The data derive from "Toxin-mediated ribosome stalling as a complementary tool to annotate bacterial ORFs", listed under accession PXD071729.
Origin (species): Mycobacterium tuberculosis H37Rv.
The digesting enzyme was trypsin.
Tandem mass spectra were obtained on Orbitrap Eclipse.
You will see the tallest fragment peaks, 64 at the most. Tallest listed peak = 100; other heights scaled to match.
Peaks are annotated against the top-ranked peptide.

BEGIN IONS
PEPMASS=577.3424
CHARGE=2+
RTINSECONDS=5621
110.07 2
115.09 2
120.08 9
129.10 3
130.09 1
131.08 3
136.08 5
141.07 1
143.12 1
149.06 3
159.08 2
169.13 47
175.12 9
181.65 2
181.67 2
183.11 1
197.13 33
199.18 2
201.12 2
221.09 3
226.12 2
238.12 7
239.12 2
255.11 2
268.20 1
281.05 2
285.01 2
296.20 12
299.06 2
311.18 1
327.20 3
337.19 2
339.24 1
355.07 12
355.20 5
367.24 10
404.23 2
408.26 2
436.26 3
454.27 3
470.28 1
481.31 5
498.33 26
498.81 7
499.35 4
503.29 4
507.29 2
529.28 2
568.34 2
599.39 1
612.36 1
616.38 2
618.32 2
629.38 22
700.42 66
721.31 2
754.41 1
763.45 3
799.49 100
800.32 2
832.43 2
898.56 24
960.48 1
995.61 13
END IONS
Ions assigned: 175.12 -> y1, 629.38 -> y5, 700.42 -> y6, 799.49 -> y7, 898.56 -> y8, 995.61 -> y9, 159.08 -> b2, 355.20 -> b4, 454.27 -> b5, 481.31 -> y4-NH3, 612.36 -> y5-NH3, 141.07 -> b2-H2O, 238.12 -> b3-H2O, 337.19 -> b4-H2O, 436.26 -> b5-H2O, 507.29 -> b6-H2O, 131.08 -> a2, 327.20 -> a4, 568.34 -> prec-H2O++, 169.13 -> internal-PV-CO, 197.13 -> internal-PV, 296.20 -> internal-PVV, 367.24 -> internal-PVVA
Shortlist:
1. GTPVVAMPLLR, very strong
Modified residues: none
Formula: C52H92N14O13S
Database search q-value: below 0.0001
Probably mixed in: VTGSAEDFC[Carbamidomethyl]FLVTQR (3+), giving 201.12 -> b2, 404.23 -> y3, 503.29 -> y4, 616.38 -> y5, 763.45 -> y6